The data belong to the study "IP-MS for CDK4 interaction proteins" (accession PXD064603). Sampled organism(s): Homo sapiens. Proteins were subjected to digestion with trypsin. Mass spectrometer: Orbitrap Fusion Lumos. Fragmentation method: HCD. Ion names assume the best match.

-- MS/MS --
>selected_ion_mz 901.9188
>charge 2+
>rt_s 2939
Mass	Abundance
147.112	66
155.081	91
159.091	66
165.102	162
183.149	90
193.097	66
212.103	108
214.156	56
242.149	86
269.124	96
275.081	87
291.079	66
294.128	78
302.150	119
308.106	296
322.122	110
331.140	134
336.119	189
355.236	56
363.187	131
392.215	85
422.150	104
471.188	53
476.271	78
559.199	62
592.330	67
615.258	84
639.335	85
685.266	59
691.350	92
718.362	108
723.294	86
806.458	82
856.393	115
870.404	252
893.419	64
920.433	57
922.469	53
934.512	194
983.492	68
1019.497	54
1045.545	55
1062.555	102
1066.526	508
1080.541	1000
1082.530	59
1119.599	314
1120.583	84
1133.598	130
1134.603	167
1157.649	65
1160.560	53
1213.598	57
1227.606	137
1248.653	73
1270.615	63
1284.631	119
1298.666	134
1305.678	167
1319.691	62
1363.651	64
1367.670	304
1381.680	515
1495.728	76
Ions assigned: 147.112 y1+ +K, 363.187 y3+ +TD, 476.271 y4+ +I, 639.335 y5+ +Y, 870.404 y7+ +GC[Propionamide], 983.492 y8+ +I, 1080.541 y9+ +P, 1227.606 y10+ +F, 1284.631 y11+ +G, 1381.680 y12+ +P, 691.350 y12++, 1495.728 y13+ +N, 308.106 b2+ +FC[Carbamidomethyl], 422.150 b3+ +N, 723.294 b6+ +PGF, 559.199 b5-NH3+, 269.124 int. NPG, 302.150 int. PGF, 718.362 int. PIGC[Propionamide]YI
Best candidate: FC[Carbamidomethyl]NPGFPIGC[Propionamide]YITDK
P(correct): 75%
Alternative assignments: -
Observed mass: 1801.823 Da